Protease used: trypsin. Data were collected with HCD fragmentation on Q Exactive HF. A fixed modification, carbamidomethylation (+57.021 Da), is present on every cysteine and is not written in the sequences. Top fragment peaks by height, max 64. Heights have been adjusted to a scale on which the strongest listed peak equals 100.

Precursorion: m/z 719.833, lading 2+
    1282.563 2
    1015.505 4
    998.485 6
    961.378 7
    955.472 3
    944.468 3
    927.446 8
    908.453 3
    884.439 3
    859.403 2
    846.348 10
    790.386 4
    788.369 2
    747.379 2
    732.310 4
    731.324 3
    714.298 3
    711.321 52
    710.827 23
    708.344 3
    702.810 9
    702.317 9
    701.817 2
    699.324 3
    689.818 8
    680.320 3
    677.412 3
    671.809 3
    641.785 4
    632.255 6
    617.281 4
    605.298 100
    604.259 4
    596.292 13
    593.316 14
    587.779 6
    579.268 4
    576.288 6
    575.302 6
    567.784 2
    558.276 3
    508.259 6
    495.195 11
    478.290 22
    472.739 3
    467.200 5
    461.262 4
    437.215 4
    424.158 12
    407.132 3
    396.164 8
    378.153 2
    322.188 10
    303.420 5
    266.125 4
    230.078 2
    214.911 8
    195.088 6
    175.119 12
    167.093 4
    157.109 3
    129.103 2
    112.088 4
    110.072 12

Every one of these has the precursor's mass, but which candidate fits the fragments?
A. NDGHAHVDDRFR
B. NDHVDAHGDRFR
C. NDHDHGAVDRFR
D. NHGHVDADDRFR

Pick A, NDGHAHVDDRFR. b and y ions with a match: 17 for A, 8 for B, 8 for C and 8 for D.

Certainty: firm, 99%
Identified fragments: 175.119 [y1+] | 322.188 [y2+] | 478.290 [y3+] | 593.316 [y4+] | 708.344 [y5+] | 944.468 [y7+] | 472.739 [y7++] | 1015.505 [y8+] | 508.259 [y8++] | 605.298 [y10++] | 230.078 [b2+] | 424.158 [b4+] | 495.195 [b5+] | 632.255 [b6+] | 731.324 [b7+] | 846.348 [b8+] | 961.378 [b9+] | 157.109 [y1-H2O+] | 461.262 [y3-NH3+] | 575.302 [y4-H2O+] | 576.288 [y4-NH3+] | 790.386 [y6-NH3+] | 927.446 [y7-NH3+] | 998.485 [y8-NH3+] | 567.784 [y9-H2O++] | 596.292 [y10-H2O++] | 407.132 [b4-NH3+] | 714.298 [b7-NH3+] | 396.164 [a4+] | 467.200 [a5+] | 604.259 [a6+] | 710.827 [precursor-H2O++] | 711.321 [precursor-NH3++] | 167.093 [int GH-CO] | 195.088 [int GH] | 266.125 [int GHA] | 110.072 [Imm-H] | 112.088 [Imm-R-NH3]